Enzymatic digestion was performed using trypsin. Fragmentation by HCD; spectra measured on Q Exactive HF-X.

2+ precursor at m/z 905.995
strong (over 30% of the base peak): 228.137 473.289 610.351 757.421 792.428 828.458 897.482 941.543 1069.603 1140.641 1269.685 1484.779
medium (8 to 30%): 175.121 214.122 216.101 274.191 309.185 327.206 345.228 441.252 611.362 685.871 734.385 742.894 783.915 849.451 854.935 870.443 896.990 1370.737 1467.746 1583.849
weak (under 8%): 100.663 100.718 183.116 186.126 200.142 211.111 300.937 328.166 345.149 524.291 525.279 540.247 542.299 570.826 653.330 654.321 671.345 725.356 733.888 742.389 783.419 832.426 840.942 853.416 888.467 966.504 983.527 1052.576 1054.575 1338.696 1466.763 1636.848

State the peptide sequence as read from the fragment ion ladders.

From precursor m/z 905.995 and charge 2+, the neutral mass comes to 1809.975 Da.

y-ion ladder, read starting at the C-terminus, from H2O plus a proton (19.018):
y1 175.121: +156.103 = R
y2 274.191: +99.070 = V
y3 345.228: +71.037 = A
y4 473.289: +128.061 = Q
y5 610.351: +137.062 = H
y6 757.421: +147.070 = F
y7 828.458: +71.037 = A
y8 941.543: +113.085 = L/I
y9 1069.603: +128.060 = Q
y10 1140.641: +71.038 = A
y11 1269.685: +129.044 = E
y12 1370.737: +101.052 = T
y13 1484.779: +114.042 = N
y14 1583.849: +99.070 = V
What is left from the last y ion to MH+: 227.13 = possibly A + R, or L/I + N, or Q + V

In the b series, reading runs from the N-terminus and begins at a proton (1.007):
b2 228.137: +227.130 = possibly A + R, or L/I + N, or Q + V
b3 327.206: +99.069 = V
b4 441.252: +114.046 = N
b5 542.299: +101.047 = T
b6 671.345: +129.046 = E
b7 742.389: +71.044 = A
b8 870.443: +128.054 = Q
b9 983.527: +113.084 = L/I
b10 1054.575: +71.048 = A
b12 1338.696: +284.121 = possibly F + H
b13 1466.763: +128.067 = Q
Beyond the last b ion, up to the whole peptide (MH+, less water): 326.21 = an unresolved gap

Sequence with mass gaps: [gap 227.130]VNTEAQLAFHQAVR. Mass does not tell L from I, so L stands for either.

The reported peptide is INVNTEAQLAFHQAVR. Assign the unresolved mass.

227.130 Da is IN, whose residues add up to 227.127.
The whole peptide comes to 1809.949 Da, against 1809.975 measured.

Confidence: firm, 99%
What each peak is:
m/z 175.121: y1+
m/z 274.191: y2+
m/z 345.228: y3+
m/z 473.289: y4+
m/z 610.351: y5+
m/z 757.421: y6+
m/z 828.458: y7+
m/z 941.543: y8+
m/z 1069.603: y9+
m/z 1140.641: y10+
m/z 570.826: y10++
m/z 1269.685: y11+
m/z 1370.737: y12+
m/z 685.871: y12++
m/z 1484.779: y13+
m/z 742.894: y13++
m/z 1583.849: y14+
m/z 792.428: y14++
m/z 849.451: y15++
m/z 228.137: b2+
m/z 327.206: b3+
m/z 441.252: b4+
m/z 542.299: b5+
m/z 671.345: b6+
m/z 742.389: b7+
m/z 870.443: b8+
m/z 983.527: b9+
m/z 1054.575: b10+
m/z 1338.696: b12+
m/z 1466.763: b13+
m/z 1052.576: y9-NH3+
m/z 1467.746: y13-NH3+
m/z 733.888: y13-H2O++
m/z 734.385: y13-NH3++
m/z 783.419: y14-H2O++
m/z 783.915: y14-NH3++
m/z 840.942: y15-NH3++
m/z 211.111: b2-NH3+
m/z 524.291: b5-H2O+
m/z 525.279: b5-NH3+
m/z 653.330: b6-H2O+
m/z 654.321: b6-NH3+
m/z 725.356: b7-NH3+
m/z 853.416: b8-NH3+
m/z 966.504: b9-NH3+
m/z 200.142: a2+
m/z 896.990: parent-H2O++
m/z 897.482: parent-NH3++
m/z 186.126: int NV-CO
m/z 214.122: int NV
m/z 216.101: int NT
m/z 328.166: int NVN